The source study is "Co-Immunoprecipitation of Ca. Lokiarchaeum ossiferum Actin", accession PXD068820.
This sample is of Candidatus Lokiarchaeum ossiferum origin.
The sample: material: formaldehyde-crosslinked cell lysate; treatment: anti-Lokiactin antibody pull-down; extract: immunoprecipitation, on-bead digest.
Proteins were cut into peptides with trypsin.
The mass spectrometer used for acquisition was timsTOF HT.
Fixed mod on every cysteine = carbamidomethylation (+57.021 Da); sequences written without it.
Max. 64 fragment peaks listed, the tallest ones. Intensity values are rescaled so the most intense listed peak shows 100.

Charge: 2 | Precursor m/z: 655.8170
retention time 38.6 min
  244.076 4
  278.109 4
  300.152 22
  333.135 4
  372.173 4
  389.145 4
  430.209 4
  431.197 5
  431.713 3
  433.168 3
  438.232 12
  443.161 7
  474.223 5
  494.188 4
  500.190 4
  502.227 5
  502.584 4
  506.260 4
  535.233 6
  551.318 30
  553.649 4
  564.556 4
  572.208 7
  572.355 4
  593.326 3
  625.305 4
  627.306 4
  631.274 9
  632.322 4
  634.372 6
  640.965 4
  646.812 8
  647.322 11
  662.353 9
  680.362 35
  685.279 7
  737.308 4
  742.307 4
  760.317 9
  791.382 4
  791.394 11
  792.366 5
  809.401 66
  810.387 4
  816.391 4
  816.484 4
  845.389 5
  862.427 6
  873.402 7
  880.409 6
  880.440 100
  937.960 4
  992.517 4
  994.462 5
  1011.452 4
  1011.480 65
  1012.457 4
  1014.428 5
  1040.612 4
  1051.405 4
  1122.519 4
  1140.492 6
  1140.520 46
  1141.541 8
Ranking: {"GIEMAEEIYQK": "99%"}
Modified residues: none; Elemental formula: C57H91N13O20S; Calculated mass: 1309.6224 Da; Error: -2.3 ppm; Bonds covered: 8 of 10; Order not fixed by the main ion series: Y9-K11
Assigned peaks: y7 880.440, y6 809.401, y8 1011.480, y9 1140.520, y5 680.362, y4 551.318, b3 300.152, y3 438.232, y6-H2O 791.394, b6 631.274, y5-H2O 662.353, b7 760.317, p-H2O++ 646.812, b8 873.402, y7-H2O 862.427, b4 431.197, y8-NH3 994.462, b5 502.227, y9-H2O 1122.519, b7-H2O 742.307, y10++ 627.306, internal EEI 372.173